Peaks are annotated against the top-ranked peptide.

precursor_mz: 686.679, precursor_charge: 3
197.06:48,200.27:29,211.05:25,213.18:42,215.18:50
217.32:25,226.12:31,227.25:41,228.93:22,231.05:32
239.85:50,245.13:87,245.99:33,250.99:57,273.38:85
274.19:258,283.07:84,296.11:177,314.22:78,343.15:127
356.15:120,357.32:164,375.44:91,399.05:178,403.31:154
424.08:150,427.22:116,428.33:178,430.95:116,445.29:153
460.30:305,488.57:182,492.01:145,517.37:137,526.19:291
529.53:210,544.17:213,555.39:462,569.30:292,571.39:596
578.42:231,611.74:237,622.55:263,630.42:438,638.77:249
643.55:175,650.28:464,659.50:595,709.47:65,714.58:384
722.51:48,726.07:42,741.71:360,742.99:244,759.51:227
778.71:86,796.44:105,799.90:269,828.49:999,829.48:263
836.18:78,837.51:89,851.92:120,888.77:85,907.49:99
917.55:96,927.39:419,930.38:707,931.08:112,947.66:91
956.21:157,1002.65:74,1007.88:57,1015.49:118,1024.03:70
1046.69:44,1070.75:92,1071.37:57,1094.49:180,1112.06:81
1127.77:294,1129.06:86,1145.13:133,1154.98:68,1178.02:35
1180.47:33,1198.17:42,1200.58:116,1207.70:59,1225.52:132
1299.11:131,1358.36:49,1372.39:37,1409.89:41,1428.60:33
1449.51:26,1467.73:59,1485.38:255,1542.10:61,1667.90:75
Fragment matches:
- b2, 227.25
- y2, 274.19
- b3, 356.15
- y3, 403.31
- b4, 427.22
- y4, 460.30
- y5-H2O, 555.39
- y6, 630.42
- b12++, 650.28
- b7 or b13++, 714.58
- y7, 759.51
- b15++, 799.90
- b16++, 828.49
- y16++, 851.92
- y17-H2O++, 907.49
- b10, 1071.37
- b11, 1200.58
- b13, 1428.60
- b14-H2O, 1467.73
ID: IIEASAEELDEVEGIGEVR - 99%
Calculated mass: 2057.0164 Da
Share of listed intensity explained: 30%
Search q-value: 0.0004
Measured neutral mass: 2057.015 Da
Order taken from the database: S5-D10, G14-I15, V18-R19

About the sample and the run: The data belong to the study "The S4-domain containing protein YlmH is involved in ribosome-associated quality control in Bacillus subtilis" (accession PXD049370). Organism(s): Bacillus subtilis subsp. subtilis str. 168. Digestion: trypsin. The instrument used was Q Exactive Plus. Fragments were measured at unit resolution, so match them within 0.5 m/z.